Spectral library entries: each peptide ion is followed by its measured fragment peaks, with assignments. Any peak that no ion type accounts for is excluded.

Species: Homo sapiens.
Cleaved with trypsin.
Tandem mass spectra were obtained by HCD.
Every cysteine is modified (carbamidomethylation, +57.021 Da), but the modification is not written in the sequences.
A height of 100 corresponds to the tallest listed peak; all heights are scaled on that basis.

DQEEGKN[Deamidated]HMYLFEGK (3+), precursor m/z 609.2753
102.055; 14 <imm. E>
104.053; 36 <imm. M>
110.072; 13 <imm. H>
120.081; 26 <imm. F>
129.103; 100 <y(1)-H2O>
130.087; 23 <y(1)-NH3>
136.076; 23 <imm. Y>
147.113; 38 <y(1)>
186.124; 32 <y(2)-H2O>
204.135; 73 <y(2)>
216.099; 10 <a(2)>
226.082; 16 <b(2)-H2O>
227.067; 34 <b(2)-NH3>
244.093; 83 <b(2)>
315.166; 24 <y(3)-H2O>
333.179; 19 <y(3)>
356.110; 12 <b(3)-NH3>
373.135; 16 <b(3)>
470.194; 17 <b(8)²⁺>
480.248; 30 <y(4)>
502.180; 5 <b(4)>
512.748; 5 <y(8)²⁺>
570.267; 10 <y(9)²⁺>
593.333; 28 <y(5)>
662.824; 19 <y(11)²⁺>
718.339; 10 <y(12)-H2O²⁺>
718.831; 9 <y(12)-NH3²⁺>
727.342; 12 <y(12)²⁺>
756.400; 40 <y(6)>
782.861; 26 <y(13)-H2O²⁺>
791.862; 18 <y(13)²⁺>
792.363; 24 <y(13)²⁺ M+1>
887.434; 33 <y(7)>
1024.485; 10 <y(8)>
1139.514; 14 <y(9)>
P(correct): 99%

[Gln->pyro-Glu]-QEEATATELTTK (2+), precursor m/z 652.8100
129.103; 30 <y(1)-H2O>
147.113; 13 <y(1)>
155.081; 12 <int AT-H2O>
173.092; 12 <int AT>
183.077; 9 <int EA-H2O>
201.087; 11 <int EA>
213.087; 9 <a(2)>
230.150; 7 <y(2)-H2O>
241.082; 100 <b(2)>
248.160; 31 <y(2)>
342.131; 9 <a(3)>
349.207; 33 <y(3)>
352.113; 12 <b(3)-H2O>
370.124; 65 <b(3)>
462.292; 27 <y(4)>
524.200; 58 <b(5)-H2O>
542.209; 27 <b(5)>
591.331; 16 <y(5)>
595.233; 9 <b(6)-H2O>
692.382; 82 <y(6)>
745.411; 13 <y(7)-H2O>
763.422; 67 <y(7)>
864.472; 42 <y(8)>
P(correct): 90%

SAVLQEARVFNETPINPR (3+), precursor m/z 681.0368
101.072; 9 <imm. Q>
120.081; 22 <imm. F>
131.082; 26 <a(2)>
159.077; 52 <b(2)>
185.165; 21 <int VL-CO>
213.160; 9 <int VL>
242.151; 26 <int LQ>
258.146; 80 <b(3)>
272.173; 14 <y(2)>
298.680; 19 <y(5)²⁺>
325.188; 9 <int PIN>
341.219; 7 <int VLQ>
349.204; 7 <y(6)²⁺>
371.231; 8 <b(4)>
386.216; 8 <y(3)>
412.259; 7 <int AVLQ>
428.240; 7 <b(8)²⁺>
499.292; 9 <b(5)>
596.354; 84 <y(5)>
671.871; 11 <y(11)²⁺>
672.854; 9 <b(12)²⁺>
697.404; 26 <y(6)>
707.385; 38 <y(12)²⁺>
762.904; 8 <b(14)-H2O²⁺>
763.404; 9 <b(14)-H2O²⁺ M+1>
771.907; 50 <b(14)²⁺>
826.450; 10 <y(7)>
826.931; 9 <y(14)-H2O²⁺>
827.430; 29 <y(14)-NH3²⁺>
835.937; 100 <y(14)²⁺>
855.467; 8 <b(8)>
883.973; 15 <y(15)-NH3²⁺>
892.480; 100 <y(15)²⁺>
940.490; 16 <y(8)>
942.013; 24 <y(16)²⁺>
954.540; 12 <b(9)>
1087.555; 9 <y(9)>
P(correct): 99%

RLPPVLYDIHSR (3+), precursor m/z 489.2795
110.071; 14 <imm. H>
136.075; 56 <imm. Y>
157.108; 5 <y(1)-H2O>
158.092; 6 <y(1)-NH3>
175.119; 25 <y(1)>
184.126; 16 <b(3)²⁺>
185.164; 12 <int VL-CO>
200.108; 14 <y(3)²⁺>
213.159; 3 <int VL>
225.097; 3 <int HS>
232.652; 8 <b(4)²⁺>
242.196; 7 <a(2)>
251.150; 10 <int IH>
253.165; 5 <b(2)-NH3>
256.650; 13 <y(4)²⁺>
262.150; 19 <y(2)>
270.192; 68 <b(2)>
279.096; 8 <int YD>
314.164; 3 <y(5)²⁺>
366.176; 13 <int DIH>
367.244; 31 <b(3)>
382.184; 6 <y(3)-NH3>
392.180; 3 <int LYD>
395.695; 8 <y(6)²⁺>
399.209; 41 <y(3)>
512.292; 67 <y(4)>
535.371; 56 <a(5)>
563.365; 100 <b(5)>
610.296; 3 <y(5)-NH3>
627.319; 57 <y(5)>
648.456; 29 <a(6)>
676.449; 60 <b(6)>
790.381; 45 <y(6)>
903.463; 25 <y(7)>
954.535; 21 <b(8)>
P(correct): 99%